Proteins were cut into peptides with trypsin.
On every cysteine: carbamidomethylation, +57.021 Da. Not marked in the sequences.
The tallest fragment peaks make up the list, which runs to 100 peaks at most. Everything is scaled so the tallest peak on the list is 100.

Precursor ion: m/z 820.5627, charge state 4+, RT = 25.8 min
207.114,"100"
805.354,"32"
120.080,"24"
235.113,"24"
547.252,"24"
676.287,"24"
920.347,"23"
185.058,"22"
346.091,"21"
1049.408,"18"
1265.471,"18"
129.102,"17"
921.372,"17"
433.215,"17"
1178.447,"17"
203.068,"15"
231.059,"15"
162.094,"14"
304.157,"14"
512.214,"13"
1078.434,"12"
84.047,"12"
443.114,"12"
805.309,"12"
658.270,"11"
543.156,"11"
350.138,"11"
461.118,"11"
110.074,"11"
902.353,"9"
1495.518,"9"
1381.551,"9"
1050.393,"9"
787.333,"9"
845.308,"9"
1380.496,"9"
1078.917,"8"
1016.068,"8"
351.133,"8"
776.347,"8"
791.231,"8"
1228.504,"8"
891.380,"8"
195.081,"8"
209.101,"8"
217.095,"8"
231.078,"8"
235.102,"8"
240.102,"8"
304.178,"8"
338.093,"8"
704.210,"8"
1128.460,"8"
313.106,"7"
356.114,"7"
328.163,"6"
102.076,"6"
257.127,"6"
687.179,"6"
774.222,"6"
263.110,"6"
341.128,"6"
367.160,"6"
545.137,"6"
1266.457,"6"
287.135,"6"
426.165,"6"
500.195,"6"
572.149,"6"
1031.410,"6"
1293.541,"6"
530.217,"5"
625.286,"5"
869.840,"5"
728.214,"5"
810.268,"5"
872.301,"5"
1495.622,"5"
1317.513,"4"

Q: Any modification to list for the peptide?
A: Negative.

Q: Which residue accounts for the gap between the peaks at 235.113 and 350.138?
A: A residue mass of 115.027, that of aspartate (D), matches the observed gap of 115.025.

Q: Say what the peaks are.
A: 84.047 = imm(E-H2O), 120.080 = imm(F), 185.058 = internal SD-H2O, 203.068 = internal SD, 207.114 = a2, 217.095 = b2-H2O, 231.059 = internal DD, 235.113 = b2, 287.135 = y2-NH3, 304.157 = y2, 346.091 = internal DDD, 350.138 = b3, 433.215 = y3, 461.118 = internal DDDD, 530.217 = y4-NH3, 547.252 = y4, 658.270 = y5-H2O, 676.287 = y5, 787.333 = y6-H2O, 805.354 = y6, 869.840 = y14^2, 902.353 = y7-H2O, 920.347 = y7, 1031.410 = y8-H2O, 1049.408 = y8, 1078.434 = y18^2, 1178.447 = y9, 1228.504 = y21^2, 1265.471 = y10, 1266.457 = y10 iso1, 1380.496 = y11, 1495.518 = y12

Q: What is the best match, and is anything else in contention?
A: SFDDDDENSVSDSKKDDDSEEDEENEER (99%)